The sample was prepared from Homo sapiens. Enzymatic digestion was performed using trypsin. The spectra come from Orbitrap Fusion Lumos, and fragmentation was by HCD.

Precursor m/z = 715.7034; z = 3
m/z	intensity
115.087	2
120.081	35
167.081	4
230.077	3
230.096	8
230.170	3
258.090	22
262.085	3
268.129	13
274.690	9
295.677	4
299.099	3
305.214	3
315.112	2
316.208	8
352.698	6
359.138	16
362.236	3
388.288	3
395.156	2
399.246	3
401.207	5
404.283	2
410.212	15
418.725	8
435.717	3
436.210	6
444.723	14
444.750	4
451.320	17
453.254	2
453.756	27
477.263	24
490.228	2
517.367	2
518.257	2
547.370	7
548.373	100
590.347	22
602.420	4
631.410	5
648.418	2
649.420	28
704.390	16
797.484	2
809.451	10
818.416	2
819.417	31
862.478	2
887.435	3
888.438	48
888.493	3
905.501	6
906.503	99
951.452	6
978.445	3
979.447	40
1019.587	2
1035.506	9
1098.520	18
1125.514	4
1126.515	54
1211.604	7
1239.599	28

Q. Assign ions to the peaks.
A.
| m/z | ion |
|---|---|
| 120.081 | immonium F |
| 230.077 | int ND |
| 230.096 | int PC(cam)-CO |
| 258.090 | int PC(cam) |
| 262.085 | int C(cam)T |
| 274.690 | y2^2 |
| 305.214 | cleaved tag |
| 316.208 | y3-H2O^2 |
| 359.138 | int PC(cam)T |
| 362.236 | b1 |
| 444.750 | y5-H2O^2 |
| 451.320 | y1 |
| 453.756 | y5^2 |
| 477.263 | b2 |
| 548.373 | y2 |
| 590.347 | b3 |
| 631.410 | y3-H2O |
| 649.420 | y3 |
| 704.390 | b4 |
| 809.451 | y4 |
| 819.417 | b5 |
| 888.493 | y5-H2O |
| 906.503 | y5 |
| 951.452 | a6 |
| 979.447 | b6 |
| 1019.587 | y6 |
| 1098.520 | a7 |
| 1126.515 | b7 |
| 1211.604 | a8 |
| 1239.599 | b8 |

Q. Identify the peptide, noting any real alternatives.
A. (tmtpro)-GDLNDC(cam)FIPC(cam)TPK(tmtpro) (99%)

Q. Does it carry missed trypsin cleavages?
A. None were missed.

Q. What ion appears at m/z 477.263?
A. The peak at m/z 477.263 belongs to b2, i.e. the first 2 residues (GD), charge 1+.

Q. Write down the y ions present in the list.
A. y1, y2, y3, y4, y5 and y6.

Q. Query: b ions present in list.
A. b1, b2, b3, b4, b5, b6, b7 and b8.